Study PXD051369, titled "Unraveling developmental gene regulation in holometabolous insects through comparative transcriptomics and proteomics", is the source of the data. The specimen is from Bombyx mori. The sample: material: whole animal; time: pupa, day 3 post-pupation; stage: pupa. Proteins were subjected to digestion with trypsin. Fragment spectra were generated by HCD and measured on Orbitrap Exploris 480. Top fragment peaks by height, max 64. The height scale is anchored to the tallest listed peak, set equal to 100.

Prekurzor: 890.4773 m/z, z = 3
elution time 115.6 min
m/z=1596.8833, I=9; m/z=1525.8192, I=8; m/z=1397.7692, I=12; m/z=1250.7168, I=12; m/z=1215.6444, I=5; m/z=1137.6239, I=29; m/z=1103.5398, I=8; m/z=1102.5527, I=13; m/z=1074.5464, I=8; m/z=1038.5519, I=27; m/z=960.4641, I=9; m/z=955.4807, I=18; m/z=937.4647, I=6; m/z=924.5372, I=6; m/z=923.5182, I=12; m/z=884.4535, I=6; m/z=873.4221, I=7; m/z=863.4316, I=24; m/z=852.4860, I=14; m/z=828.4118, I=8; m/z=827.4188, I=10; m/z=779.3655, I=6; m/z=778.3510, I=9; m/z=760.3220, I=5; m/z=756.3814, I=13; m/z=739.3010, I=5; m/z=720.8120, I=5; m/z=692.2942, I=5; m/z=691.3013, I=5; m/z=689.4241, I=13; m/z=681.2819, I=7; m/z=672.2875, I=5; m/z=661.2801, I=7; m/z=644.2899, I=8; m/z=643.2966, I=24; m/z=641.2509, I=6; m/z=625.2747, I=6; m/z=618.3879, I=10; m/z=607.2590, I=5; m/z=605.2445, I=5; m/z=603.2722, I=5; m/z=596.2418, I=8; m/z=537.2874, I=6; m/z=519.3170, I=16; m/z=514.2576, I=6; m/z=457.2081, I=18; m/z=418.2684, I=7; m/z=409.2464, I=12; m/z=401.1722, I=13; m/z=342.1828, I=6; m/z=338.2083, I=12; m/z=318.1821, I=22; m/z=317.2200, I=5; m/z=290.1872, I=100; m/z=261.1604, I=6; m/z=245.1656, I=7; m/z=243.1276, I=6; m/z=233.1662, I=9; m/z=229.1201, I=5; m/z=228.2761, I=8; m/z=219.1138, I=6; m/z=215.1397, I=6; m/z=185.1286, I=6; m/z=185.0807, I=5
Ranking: {"(cam)-FIPSTDLEIAGAFLVDAYAVTTGLK": "65%"}
Measured neutral mass: 2668.410 Da
Explained peaks: 185.1286 is internal IA; 219.1138 is internal AF; 229.1201 is internal DL; 233.1662 is internal FL-CO; 261.1604 is internal FL; 290.1872 is a2+; 317.2200 is y3+; 318.1821 is b2+; 401.1722 is internal PSTD; 418.2684 is y4+; 519.3170 is y5+; 618.3879 is y6+; 643.2966 is internal PSTDLE; 689.4241 is y7+; 852.4860 is y8+; 923.5182 is y9+; 960.4641 is b8+; 1038.5519 is y10+; 1137.6239 is y11+; 1250.7168 is y12+; 1397.7692 is y13+; 1525.8192 is y15+; 1596.8833 is y16+